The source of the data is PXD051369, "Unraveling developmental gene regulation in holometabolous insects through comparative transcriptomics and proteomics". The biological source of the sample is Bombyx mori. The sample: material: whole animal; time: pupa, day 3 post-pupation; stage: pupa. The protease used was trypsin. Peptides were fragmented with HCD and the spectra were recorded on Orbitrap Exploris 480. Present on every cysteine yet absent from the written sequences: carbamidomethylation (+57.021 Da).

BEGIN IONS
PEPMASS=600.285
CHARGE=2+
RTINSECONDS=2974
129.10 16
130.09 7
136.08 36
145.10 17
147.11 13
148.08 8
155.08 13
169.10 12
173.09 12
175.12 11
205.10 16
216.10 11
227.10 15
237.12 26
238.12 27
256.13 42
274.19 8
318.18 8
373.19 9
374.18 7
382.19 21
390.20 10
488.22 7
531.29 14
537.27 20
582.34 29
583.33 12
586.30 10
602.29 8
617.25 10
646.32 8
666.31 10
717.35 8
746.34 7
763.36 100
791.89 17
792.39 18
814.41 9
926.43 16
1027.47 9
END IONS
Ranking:
  ATTYPEFNEK	99%
PTMs: none
Elemental formula: C54H78N12O19
Backbone bonds with an ion: 7 of 9
Fragment matches: 763.36 = y6 | 256.13 = b3-18 | 136.08 = immonium Y | 382.19 = y6^2 | 537.27 = y4 | 145.10 = a2 | 129.10 = y1-18 | 926.43 = y7 | 227.10 = int(PE) | 147.11 = y1 | 155.08 = b2-18 | 173.09 = b2 | 390.20 = y3 | 666.31 = y5 | 1027.47 = y8 | 746.34 = y6-17 | 130.09 = y1-17 | 488.22 = int(PEFN)